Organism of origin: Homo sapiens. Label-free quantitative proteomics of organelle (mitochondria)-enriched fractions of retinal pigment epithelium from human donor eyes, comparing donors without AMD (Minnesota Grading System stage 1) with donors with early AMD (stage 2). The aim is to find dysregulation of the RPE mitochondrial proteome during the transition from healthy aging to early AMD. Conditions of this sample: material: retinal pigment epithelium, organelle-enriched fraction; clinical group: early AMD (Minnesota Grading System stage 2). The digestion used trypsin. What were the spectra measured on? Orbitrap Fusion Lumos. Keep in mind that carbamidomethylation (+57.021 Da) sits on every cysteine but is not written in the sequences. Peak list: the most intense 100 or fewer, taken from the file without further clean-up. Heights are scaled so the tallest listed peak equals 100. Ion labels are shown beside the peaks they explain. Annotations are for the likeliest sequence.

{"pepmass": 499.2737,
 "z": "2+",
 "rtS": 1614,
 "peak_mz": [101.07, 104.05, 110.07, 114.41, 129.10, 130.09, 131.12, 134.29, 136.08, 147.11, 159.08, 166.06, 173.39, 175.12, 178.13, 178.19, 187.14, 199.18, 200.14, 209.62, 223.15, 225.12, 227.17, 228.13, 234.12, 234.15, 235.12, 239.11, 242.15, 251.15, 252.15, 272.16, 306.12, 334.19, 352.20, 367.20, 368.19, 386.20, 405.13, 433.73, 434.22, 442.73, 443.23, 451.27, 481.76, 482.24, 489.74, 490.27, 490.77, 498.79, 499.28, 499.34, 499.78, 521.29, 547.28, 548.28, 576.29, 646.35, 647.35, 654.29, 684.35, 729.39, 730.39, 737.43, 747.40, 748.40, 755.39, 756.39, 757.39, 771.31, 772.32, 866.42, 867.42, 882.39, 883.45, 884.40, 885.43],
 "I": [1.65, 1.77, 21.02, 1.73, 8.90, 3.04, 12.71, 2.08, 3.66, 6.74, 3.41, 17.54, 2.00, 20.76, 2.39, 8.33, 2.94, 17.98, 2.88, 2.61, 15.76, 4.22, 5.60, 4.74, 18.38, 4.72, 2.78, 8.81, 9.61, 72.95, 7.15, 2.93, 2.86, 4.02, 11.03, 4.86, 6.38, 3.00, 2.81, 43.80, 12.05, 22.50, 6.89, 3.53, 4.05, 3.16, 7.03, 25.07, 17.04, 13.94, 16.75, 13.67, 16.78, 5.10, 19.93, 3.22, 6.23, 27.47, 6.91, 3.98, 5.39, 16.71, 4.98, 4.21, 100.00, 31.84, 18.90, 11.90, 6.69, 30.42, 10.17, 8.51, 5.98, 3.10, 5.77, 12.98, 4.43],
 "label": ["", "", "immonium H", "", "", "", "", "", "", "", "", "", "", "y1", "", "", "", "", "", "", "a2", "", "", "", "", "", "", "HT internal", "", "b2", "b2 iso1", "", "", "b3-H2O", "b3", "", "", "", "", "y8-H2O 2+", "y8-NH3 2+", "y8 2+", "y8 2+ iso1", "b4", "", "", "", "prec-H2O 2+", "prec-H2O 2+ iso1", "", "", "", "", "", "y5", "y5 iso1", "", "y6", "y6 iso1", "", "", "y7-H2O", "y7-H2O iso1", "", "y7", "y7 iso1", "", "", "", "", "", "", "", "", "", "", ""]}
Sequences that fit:
#1 LHTVLGSDR, 99%
Modifications: none | Error: -2.4 ppm | Matched intensity: 56% | Backbone bonds with an ion: 5 of 8 | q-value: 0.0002 | Species: Homo sapiens | Order taken from the database: L5-D8